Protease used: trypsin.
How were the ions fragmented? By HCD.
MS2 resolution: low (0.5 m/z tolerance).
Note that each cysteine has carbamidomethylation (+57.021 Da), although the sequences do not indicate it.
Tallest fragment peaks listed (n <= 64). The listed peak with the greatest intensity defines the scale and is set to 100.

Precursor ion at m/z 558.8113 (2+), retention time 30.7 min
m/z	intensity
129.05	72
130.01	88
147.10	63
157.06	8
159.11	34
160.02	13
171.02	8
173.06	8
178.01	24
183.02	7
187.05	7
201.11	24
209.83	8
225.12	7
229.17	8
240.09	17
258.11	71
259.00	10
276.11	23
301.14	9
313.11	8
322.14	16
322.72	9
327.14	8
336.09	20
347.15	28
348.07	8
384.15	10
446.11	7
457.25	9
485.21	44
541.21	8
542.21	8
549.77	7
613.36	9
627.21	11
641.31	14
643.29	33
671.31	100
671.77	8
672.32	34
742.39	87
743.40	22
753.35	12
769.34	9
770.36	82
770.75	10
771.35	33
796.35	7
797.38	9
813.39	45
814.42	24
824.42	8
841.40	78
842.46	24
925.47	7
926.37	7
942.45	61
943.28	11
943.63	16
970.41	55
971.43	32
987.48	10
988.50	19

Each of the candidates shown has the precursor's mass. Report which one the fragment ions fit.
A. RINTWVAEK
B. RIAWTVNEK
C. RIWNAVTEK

RINTWVAEK, listed as A. b and y ion matches: 11 for A, 4 for B and 5 for C.

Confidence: 0.99
Ions assigned: 129.05 (a1 or y1-H2O), 147.10 (y1), 159.11 (imm W), 258.11 (y2-H2O), 276.11 (y2), 336.09 (b5²⁺), 347.15 (y3), 384.15 (b3), 446.11 (y4), 457.25 (a4), 485.21 (b4), 549.77 (parent-H2O²⁺), 671.31 (b5), 753.35 (b6-NH3), 770.36 (b6), 824.42 (b7-NH3), 841.40 (b7), 842.46 (b7 M+1), 970.41 (b8), 971.43 (b8 M+1)